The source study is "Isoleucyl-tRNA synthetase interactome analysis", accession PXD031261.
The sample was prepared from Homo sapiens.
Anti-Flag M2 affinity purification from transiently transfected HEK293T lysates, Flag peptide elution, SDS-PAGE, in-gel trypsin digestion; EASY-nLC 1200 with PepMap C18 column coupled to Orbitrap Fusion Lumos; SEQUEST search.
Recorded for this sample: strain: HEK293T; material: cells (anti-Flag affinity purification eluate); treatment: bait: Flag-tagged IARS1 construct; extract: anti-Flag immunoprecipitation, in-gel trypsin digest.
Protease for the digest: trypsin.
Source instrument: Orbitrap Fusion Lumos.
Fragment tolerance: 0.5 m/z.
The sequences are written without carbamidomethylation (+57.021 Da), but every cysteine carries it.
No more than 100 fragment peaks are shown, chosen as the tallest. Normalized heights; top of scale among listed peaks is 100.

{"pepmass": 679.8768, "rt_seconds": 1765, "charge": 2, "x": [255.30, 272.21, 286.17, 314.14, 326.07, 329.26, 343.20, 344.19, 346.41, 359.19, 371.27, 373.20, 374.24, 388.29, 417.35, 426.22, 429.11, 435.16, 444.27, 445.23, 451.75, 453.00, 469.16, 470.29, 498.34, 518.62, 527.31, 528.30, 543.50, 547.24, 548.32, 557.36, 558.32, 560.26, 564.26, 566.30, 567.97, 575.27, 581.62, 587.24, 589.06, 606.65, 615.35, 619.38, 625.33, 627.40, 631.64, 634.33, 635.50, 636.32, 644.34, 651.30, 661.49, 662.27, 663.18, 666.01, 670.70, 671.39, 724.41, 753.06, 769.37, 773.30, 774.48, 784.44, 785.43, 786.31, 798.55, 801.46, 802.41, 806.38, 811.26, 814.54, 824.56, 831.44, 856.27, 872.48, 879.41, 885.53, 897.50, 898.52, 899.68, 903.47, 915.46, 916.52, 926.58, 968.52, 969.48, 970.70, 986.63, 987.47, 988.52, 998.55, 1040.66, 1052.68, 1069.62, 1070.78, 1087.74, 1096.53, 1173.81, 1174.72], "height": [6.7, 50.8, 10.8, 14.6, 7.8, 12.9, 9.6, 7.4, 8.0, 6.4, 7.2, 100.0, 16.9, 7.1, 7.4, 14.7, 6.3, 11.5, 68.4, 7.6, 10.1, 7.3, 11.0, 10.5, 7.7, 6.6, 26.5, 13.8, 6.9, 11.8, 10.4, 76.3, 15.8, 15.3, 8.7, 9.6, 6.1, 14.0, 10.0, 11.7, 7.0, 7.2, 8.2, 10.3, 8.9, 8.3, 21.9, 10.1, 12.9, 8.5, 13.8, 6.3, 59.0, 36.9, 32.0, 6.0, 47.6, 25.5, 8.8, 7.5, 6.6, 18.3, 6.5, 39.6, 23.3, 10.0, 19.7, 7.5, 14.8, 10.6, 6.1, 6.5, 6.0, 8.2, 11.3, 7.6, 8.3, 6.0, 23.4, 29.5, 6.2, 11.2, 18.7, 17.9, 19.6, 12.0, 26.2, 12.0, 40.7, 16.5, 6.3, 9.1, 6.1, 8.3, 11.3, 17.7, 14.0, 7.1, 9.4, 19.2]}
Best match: LSCTLNLLATPR
Assignment confidence: near certain
Modified residues: only the fixed ones | Molecular formula: C58H103N17O18S | Calculated monoisotopic mass: 1357.7388 Da | Mass error: +0.2 ppm | Intensity explained: 43% | Bond coverage: 6 of 11 | Organism: Homo sapiens | Observed mass: 1357.739 Da | Order not fixed by the main ion series: L1-C3, T4-L5, N6-L7, P11-R12
Peak assignments: y2 = 272.21; b3-H2O = 343.20; y3 = 373.20; y3 isotope = 374.24; y4-H2O = 426.22; y4 = 444.27; a5 = 547.24; y5 = 557.36; y5 isotope = 558.32; b5 = 575.27; precursor-H2O++ = 670.70; y7 = 784.44; b7 = 802.41; y8 or b8-H2O = 897.50; b8-NH3 = 898.52; b8-NH3 isotope = 899.68; b8 = 915.46; b9-H2O = 968.52; b9-NH3 = 969.48; b9 = 986.63; b9 isotope = 987.47; y9 = 998.55; b10-H2O = 1069.62